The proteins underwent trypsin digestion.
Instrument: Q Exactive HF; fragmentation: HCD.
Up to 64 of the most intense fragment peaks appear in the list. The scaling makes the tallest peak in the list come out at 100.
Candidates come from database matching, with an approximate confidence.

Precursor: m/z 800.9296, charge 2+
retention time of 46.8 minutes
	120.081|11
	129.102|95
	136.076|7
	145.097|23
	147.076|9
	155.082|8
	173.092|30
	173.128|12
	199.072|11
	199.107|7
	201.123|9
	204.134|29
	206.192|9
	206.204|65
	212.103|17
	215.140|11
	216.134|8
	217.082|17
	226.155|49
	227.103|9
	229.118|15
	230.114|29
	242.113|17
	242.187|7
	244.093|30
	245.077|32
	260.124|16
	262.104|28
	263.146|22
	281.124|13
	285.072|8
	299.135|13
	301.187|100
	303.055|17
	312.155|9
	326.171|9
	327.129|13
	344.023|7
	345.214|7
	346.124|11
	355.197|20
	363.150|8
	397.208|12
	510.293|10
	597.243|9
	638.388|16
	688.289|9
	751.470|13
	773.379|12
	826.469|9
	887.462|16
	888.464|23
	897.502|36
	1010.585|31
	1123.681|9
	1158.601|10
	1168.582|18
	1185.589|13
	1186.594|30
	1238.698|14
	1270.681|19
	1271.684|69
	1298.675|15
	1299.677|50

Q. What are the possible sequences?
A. TASIKPEVALLDTQD (confidence 0.99)

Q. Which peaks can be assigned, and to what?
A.
a2: 145.097
b2-H2O: 155.082
b2: 173.092
b3-H2O: 242.113
y2-H2O: 244.093
y2-NH3: 245.077
b3: 260.124
y2: 262.104
int PEV: 326.171
y3-NH3: 346.124
b4-H2O: 355.197
y3: 363.150
int PEVA: 397.208
int PEVAL: 510.293
b8: 826.469
b9: 897.502
b10: 1010.585
b11: 1123.681
b12: 1238.698

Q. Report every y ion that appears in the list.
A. y2 and y3.

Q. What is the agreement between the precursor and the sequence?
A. The calculated m/z is 800.9251, so the error is +5.7 ppm.